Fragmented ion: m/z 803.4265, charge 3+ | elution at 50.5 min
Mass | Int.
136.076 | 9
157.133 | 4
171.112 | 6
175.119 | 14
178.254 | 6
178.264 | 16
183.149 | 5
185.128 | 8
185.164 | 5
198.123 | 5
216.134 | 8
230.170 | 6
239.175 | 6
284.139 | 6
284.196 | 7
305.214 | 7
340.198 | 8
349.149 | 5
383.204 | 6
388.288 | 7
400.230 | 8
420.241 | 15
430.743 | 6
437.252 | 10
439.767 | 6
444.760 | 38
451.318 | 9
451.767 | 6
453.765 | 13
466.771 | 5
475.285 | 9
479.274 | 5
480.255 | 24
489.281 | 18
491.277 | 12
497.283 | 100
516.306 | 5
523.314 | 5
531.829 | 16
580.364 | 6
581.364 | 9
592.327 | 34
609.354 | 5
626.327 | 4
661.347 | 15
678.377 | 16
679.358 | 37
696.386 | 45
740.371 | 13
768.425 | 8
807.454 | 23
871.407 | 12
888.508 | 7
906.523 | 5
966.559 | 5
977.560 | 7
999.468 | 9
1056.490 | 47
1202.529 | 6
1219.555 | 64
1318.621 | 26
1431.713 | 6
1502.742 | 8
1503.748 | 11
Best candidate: DATSK[TMTpro]VALVYGQMNEPPGAR
Probability: 99%
Not ruled out: none in contention
Modified residues: a TMTpro tag on K5
Monoisotopic mass: 2407.2490 Da
Error: +3.6 ppm
Share of listed intensity explained: 58%
Bond coverage: 13 of 19
Organism: Mus musculus
Peak labels:
ion	m/z
immonium Y	136.08
int(AL-CO)	157.13
int(VA)	171.11
y1	175.12
int(AL)	185.13
int(VAL)	284.20
intact tag	305.21
int(YGQ)	349.15
y4-NH3	383.20
y4	400.23
b6-H2O²⁺	444.76
b6²⁺	453.77
y5-NH3	480.26
b7²⁺	489.28
y5	497.28
y6	626.33
y7	740.37
b5	807.45
y8	871.41
b6-H2O	888.51
b6	906.52
b7	977.56
y9	999.47
y10	1056.49
y11-NH3	1202.53
y11	1219.56
y12	1318.62
y13	1431.71
y14	1502.74
y14 M+1	1503.75

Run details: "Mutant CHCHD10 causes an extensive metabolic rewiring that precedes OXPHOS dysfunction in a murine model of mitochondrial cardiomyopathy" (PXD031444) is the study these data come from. In terms of species, the sample is from Mus musculus. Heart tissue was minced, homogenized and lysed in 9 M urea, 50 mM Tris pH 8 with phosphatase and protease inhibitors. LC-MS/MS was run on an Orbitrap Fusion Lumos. Conditions of this sample: material: heart. Proteins were proteolysed with trypsin. Note that the data were acquired on Orbitrap Fusion Lumos with HCD fragmentation.